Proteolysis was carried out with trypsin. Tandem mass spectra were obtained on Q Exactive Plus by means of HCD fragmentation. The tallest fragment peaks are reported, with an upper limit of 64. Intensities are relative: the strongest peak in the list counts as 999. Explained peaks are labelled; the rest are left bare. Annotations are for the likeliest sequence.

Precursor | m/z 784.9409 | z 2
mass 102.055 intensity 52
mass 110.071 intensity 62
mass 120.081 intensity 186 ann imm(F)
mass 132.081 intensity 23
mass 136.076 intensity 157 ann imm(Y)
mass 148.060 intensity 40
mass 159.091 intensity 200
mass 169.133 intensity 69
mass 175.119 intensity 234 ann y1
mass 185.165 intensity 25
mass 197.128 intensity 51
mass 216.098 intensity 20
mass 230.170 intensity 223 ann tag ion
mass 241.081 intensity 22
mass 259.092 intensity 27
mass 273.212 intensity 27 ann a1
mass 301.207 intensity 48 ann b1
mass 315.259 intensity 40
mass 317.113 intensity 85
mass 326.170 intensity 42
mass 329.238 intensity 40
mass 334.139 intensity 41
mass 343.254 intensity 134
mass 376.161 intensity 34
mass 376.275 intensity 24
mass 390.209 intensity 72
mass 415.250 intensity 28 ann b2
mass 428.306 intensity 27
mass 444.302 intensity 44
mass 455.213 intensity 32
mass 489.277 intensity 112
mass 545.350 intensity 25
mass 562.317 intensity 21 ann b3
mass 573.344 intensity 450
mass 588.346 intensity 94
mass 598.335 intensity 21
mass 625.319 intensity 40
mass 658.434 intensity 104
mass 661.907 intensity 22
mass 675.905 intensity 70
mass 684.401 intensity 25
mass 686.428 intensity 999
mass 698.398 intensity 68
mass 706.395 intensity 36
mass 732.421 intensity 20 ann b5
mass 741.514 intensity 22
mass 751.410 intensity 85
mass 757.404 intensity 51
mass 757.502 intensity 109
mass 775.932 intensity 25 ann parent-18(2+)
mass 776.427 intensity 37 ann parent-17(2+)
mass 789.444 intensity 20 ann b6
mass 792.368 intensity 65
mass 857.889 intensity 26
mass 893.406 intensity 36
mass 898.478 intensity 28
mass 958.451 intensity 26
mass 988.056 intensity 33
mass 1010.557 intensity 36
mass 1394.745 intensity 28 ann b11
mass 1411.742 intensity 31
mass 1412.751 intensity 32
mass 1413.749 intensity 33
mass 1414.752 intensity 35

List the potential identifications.
[TMT6plex]-ANFGLGLTYLDR
Chance of being right: 90%